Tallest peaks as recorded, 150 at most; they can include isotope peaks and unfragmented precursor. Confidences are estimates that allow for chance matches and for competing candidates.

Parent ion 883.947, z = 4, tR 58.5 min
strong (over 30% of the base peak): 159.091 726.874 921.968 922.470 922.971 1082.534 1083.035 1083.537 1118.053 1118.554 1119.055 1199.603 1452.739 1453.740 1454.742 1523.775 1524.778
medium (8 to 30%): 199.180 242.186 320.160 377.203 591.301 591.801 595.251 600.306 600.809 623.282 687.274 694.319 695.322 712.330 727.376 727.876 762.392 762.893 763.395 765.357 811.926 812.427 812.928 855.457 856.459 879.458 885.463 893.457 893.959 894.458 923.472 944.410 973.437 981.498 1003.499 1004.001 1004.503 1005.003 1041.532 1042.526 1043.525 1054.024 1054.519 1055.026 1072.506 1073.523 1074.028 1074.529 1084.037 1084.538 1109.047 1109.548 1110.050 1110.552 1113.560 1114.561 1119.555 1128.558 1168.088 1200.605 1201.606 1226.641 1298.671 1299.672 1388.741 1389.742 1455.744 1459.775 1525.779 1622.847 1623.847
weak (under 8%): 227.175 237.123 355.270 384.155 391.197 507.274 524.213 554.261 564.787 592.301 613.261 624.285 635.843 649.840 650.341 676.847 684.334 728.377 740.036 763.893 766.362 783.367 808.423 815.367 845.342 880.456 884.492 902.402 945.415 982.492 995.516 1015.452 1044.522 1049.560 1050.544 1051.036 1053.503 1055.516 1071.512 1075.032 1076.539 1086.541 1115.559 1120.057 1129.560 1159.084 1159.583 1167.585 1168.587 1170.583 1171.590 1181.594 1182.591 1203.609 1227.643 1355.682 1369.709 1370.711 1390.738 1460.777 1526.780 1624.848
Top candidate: LLKPDSSNWSAVAGTYGYVAPELAYAM(ox)K(cam)VTEK (prob. 0.90)
PTMs: oxidation on M27 and carbamidomethylation on K28
Monoisotopic mass: 3531.7596 Da
Bonds covered: 23 of 31
Measured neutral mass: 3531.759 Da
Residues whose order the peaks leave open: P4-N8, M27-V29, E31-K32
Ion assignments: {"1452.739": "y12", "1453.740": "y12 13C", "1083.035": "y19(2+) 13C", "922.470": "y16(2+) 13C", "921.968": "y16(2+)", "1082.534": "y19(2+)", "1118.554": "y20(2+) 13C", "1523.775": "y13", "1083.537": "y19(2+) 13C2", "726.874": "y12(2+)", "1199.603": "b11", "1454.742": "y12 13C2", "1524.778": "y13 13C", "922.971": "y16(2+) 13C2", "1119.055": "y20(2+) 13C2", "159.091": "immonium W", "1118.053": "y20(2+)", "727.376": "y12(2+) 13C", "762.392": "y13(2+)", "1042.526": "y8", "1004.001": "y17(2+) 13C", "1084.037": "y19(2+) 13C3", "1200.605": "b11 13C", "762.893": "y13(2+) 13C", "1113.560": "y9", "1003.499": "y17(2+)", "811.926": "y14(2+)", "1054.519": "y18(2+) 13C", "855.457": "b8", "812.427": "y14(2+) 13C", "1109.548": "y20-H2O(2+) 13C", "1004.503": "y17(2+) 13C2", "1073.523": "y19-H2O(2+)", "1525.779": "y13 13C2", "1388.741": "y12-CH4SO", "1109.047": "y20-H2O(2+)", "1054.024": "y18(2+)", "1298.671": "b12", "879.458": "y7", "1043.525": "y8 13C", "893.959": "y15(2+) 13C", "893.457": "y15(2+)", "1455.744": "y12 13C3", "591.301": "b11-H2O(2+)", "1110.050": "y20-H2O(2+) 13C2", "727.876": "y12(2+) 13C2", "1119.555": "y20(2+) 13C3", "1074.028": "y19-H2O(2+) 13C", "1389.742": "y12-CH4SO 13C", "1055.026": "y18(2+) 13C2", "763.395": "y13(2+) 13C2", "320.160": "int GYV", "591.801": "b11-H2O(2+) 13C", "1114.561": "y9 13C", "923.472": "y16(2+) 13C3", "600.306": "b11(2+)", "1074.529": "y19-H2O(2+) 13C2", "377.203": "y3", "1299.672": "b12 13C", "242.186": "int LK", "1168.088": "y21(2+) 13C", "1623.847": "y14 13C", "1622.847": "y14", "1128.558": "b10", "687.274": "int PDSSNW", "1226.641": "y10", "1201.606": "b11 13C2", "199.180": "a2", "812.928": "y14(2+) 13C2", "1110.552": "y20-H2O(2+) 13C3", "856.459": "b8 13C", "1005.003": "y17(2+) 13C3", "600.809": "b11(2+) 13C", "894.458": "y15(2+) 13C2", "1041.532": "b9", "1459.775": "y13-CH4SO", "649.840": "b12(2+)", "880.456": "y7 13C", "1168.587": "y21(2+) 13C2", "227.175": "b2", "564.787": "b10(2+)", "1159.084": "y21-NH3(2+)", "384.155": "int YGY", "1167.585": "y21(2+)", "1129.560": "b10 13C", "391.197": "int GYVA", "1181.594": "b11-H2O", "1227.643": "y10 13C", "808.423": "y6", "1460.777": "y13-CH4SO 13C", "1086.541": "b30(3+)", "1526.780": "y13 13C3", "1390.738": "y12-CH4SO 13C2", "1049.560": "y9-CH4SO", "1115.559": "y9 13C2", "728.377": "y12(2+) 13C3", "1159.583": "y21-NH3(2+) 13C", "592.301": "b11-H2O(2+) 13C2", "763.893": "y13(2+) 13C3", "1624.848": "y14 13C2", "1370.711": "b13 13C", "1355.682": "y11", "1369.709": "b13", "355.270": "b3", "676.847": "b13-NH3(2+)", "1044.522": "y8 13C2", "1075.032": "y19-H2O(2+) 13C3", "650.341": "b12(2+) 13C", "1182.591": "b11-H2O 13C"}

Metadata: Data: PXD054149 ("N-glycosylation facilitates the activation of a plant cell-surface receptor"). The sample was prepared from Arabidopsis thaliana. The study investigates how N-glycosylation of the plant receptor kinase MIK2 promotes recognition of SCOOP peptides and co-receptor BAK1 binding. MIK2-HA was immunopurified from transgenic Arabidopsis seedlings and its N-glycosylation sites were mapped by LC-MS/MS; a single run is provided. Conditions of this sample: material: seedlings, MIK2-HA gel band; genotype: 35S::MIK2-HA overexpression; time: 2 weeks; medium: 1/2 MS plates; extract: anti-HA immunoprecipitation, in-gel trypsin digest. Enzymatic digestion was performed using trypsin. How were the spectra acquired? On Orbitrap Fusion Lumos, using HCD.